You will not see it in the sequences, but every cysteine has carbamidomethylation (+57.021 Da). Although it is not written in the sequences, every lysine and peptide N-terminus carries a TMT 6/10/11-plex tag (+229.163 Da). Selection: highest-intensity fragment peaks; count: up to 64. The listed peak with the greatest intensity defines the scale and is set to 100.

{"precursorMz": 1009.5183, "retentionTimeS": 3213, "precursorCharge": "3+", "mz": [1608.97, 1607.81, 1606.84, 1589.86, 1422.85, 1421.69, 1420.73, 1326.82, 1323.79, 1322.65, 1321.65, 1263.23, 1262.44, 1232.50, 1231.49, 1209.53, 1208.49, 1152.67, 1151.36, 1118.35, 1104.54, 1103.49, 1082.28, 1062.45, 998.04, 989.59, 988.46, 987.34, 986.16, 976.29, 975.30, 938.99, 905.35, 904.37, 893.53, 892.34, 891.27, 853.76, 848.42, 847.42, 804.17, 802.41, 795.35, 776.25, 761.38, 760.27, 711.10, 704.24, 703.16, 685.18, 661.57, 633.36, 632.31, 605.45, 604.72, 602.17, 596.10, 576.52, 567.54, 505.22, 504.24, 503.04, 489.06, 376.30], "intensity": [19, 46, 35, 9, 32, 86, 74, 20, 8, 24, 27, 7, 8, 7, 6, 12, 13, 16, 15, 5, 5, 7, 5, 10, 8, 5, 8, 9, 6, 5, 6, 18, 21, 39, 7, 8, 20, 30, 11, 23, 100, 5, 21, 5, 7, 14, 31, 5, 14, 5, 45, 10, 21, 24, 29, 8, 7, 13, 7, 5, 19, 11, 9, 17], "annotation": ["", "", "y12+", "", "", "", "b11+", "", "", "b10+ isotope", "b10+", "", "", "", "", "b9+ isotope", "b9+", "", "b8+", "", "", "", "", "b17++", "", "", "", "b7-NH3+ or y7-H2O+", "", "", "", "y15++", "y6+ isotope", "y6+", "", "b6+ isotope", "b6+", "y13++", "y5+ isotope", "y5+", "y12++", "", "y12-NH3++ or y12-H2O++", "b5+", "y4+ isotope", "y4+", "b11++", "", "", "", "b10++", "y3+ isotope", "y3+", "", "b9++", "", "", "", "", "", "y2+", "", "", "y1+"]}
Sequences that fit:
* SESNEDLFGLVPFDEITGSQQQK 99%
Formula: C127[13C]8H210N30[15N]2O46; Calculated mass: 3025.5286 Da; Error: +1.5 ppm; Explained intensity: 62%; Backbone bonds with an ion: 12 of 22; Protein's organism: Homo sapiens; Observed mass: 3025.533 Da; Order not fixed by the main ion series: S1-E5, L7-F8, P12-T17

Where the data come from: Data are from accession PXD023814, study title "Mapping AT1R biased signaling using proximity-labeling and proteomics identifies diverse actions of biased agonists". Source species: Homo sapiens. The proteins had been digested by trypsin. Fragmentation method: CID. Low-resolution MS/MS; allow 0.5 m/z on fragment masses.